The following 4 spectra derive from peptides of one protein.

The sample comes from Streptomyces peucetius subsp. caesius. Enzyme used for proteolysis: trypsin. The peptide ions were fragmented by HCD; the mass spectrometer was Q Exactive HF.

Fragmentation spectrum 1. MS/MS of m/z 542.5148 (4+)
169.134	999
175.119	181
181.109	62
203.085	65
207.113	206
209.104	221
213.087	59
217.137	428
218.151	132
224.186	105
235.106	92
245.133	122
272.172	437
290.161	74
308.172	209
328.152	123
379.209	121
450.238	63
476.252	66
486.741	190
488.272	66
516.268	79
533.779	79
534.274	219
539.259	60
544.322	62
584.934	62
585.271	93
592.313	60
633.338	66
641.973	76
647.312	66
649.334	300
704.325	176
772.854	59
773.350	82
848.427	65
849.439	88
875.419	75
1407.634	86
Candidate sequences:
1) LMAVHAHPDDESSKGAATMAK - high, 99%
What each peak is:
169.134	999	?
175.119	181	?
181.109	62	?
203.085	65	?
207.113	206	?
209.104	221	?
213.087	59	?
217.137	428	a2
218.151	132	y2
224.186	105	?
235.106	92	?
245.133	122	b2
272.172	437	?
290.161	74	?
308.172	209	int AVH
328.152	123	?
379.209	121	int AVHA
450.238	63	y4
476.252	66	y10++
486.741	190	b9++
488.272	66	?
516.268	79	?
533.779	79	?
534.274	219	?
539.259	60	y16+++
544.322	62	?
584.934	62	y17+++
585.271	93	y17+++ iso1
592.313	60	y6
633.338	66	?
641.973	76	?
647.312	66	?
649.334	300	y7
704.325	176	y14++
772.854	59	y15++
773.350	82	y15++ iso1
848.427	65	?
849.439	88	?
875.419	75	?
1407.634	86	y14

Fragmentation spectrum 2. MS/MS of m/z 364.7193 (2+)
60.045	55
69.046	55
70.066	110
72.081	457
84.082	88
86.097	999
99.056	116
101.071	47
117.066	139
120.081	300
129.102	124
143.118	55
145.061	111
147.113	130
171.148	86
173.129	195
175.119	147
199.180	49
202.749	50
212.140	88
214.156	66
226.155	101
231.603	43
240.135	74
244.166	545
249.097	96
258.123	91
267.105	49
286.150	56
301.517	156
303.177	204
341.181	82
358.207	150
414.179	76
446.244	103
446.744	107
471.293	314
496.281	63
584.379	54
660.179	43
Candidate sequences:
1) GSILNPK - high, 99%
What each peak is:
60.045	55	Imm-S
69.046	55	?
70.066	110	Imm-P
72.081	457	?
84.082	88	Imm-K-NH3
86.097	999	Imm-L/I
99.056	116	?
101.071	47	?
117.066	139	a2
120.081	300	?
129.102	124	y1-H2O
143.118	55	?
145.061	111	b2
147.113	130	y1
171.148	86	?
173.129	195	?
175.119	147	?
199.180	49	?
202.749	50	?
212.140	88	?
214.156	66	?
226.155	101	y2-H2O
231.603	43	?
240.135	74	b3-H2O
244.166	545	y2
249.097	96	?
258.123	91	?
267.105	49	?
286.150	56	?
301.517	156	?
303.177	204	?
341.181	82	y3-NH3
358.207	150	y3
414.179	76	?
446.244	103	?
446.744	107	?
471.293	314	y4
496.281	63	?
584.379	54	y5
660.179	43	?

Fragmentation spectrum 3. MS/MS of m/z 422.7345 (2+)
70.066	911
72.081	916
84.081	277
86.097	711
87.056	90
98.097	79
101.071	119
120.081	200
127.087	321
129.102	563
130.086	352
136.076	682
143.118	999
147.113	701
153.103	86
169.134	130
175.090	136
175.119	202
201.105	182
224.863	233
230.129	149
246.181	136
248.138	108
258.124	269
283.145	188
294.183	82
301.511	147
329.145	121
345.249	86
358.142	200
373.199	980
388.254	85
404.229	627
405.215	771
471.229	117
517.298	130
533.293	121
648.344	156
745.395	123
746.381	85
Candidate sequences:
1) VPMEIQK - high, 98%
What each peak is:
70.066	911	Imm-P
72.081	916	Imm-V
84.081	277	Imm-K-NH3
86.097	711	Imm-L/I
87.056	90	?
98.097	79	?
101.071	119	Imm-Q
120.081	200	?
127.087	321	?
129.102	563	y1-H2O
130.086	352	y1-NH3
136.076	682	?
143.118	999	?
147.113	701	y1
153.103	86	?
169.134	130	a2
175.090	136	?
175.119	202	?
201.105	182	?
224.863	233	?
230.129	149	?
246.181	136	?
248.138	108	?
258.124	269	?
283.145	188	?
294.183	82	?
301.511	147	?
329.145	121	?
345.249	86	?
358.142	200	int PME
373.199	980	y6++
388.254	85	y3
404.229	627	?
405.215	771	?
471.229	117	int PMEI
517.298	130	y4
533.293	121	?
648.344	156	y5
745.395	123	y6
746.381	85	?

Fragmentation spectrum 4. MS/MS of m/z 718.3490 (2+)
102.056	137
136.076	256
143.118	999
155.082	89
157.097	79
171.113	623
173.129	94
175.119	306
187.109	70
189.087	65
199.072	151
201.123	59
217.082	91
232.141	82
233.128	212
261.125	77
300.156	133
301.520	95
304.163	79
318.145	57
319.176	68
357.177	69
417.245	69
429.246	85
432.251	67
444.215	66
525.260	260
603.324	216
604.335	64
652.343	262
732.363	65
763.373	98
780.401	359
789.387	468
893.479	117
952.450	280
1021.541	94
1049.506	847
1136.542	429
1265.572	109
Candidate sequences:
1) GLESPYGEWLER - high, 99%
What each peak is:
102.056	137	Imm-E
136.076	256	Imm-Y
143.118	999	a2
155.082	89	?
157.097	79	?
171.113	623	b2
173.129	94	?
175.119	306	y1
187.109	70	?
189.087	65	int ES-CO
199.072	151	int ES-H2O
201.123	59	?
217.082	91	int ES
232.141	82	?
233.128	212	int PY-CO
261.125	77	int PY
300.156	133	b3
301.520	95	?
304.163	79	y2
318.145	57	int PYG
319.176	68	?
357.177	69	?
417.245	69	y3
429.246	85	?
432.251	67	?
444.215	66	?
525.260	260	y8++
603.324	216	y4
604.335	64	?
652.343	262	?
732.363	65	y5
763.373	98	?
780.401	359	?
789.387	468	y6
893.479	117	?
952.450	280	y7
1021.541	94	?
1049.506	847	y8
1136.542	429	y9
1265.572	109	y10
Apparently also in the isolation window: VSLDQIQGYLGSR (2+), giving 187.11 is b2, 652.34 is y6, 780.40 is y7, 893.48 is y8, 1021.54 is y9

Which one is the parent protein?
Mycothiol S-conjugate amidase (mca, A0ABY6IAR1).

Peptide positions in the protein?
LMAVHAHPDDESSKGAATMAK (7-27), GSILNPK (46-52), GLESPYGEWLER (200-211), VPMEIQK (255-261).

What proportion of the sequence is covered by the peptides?
Coverage: 47 of 293 residues, 16%.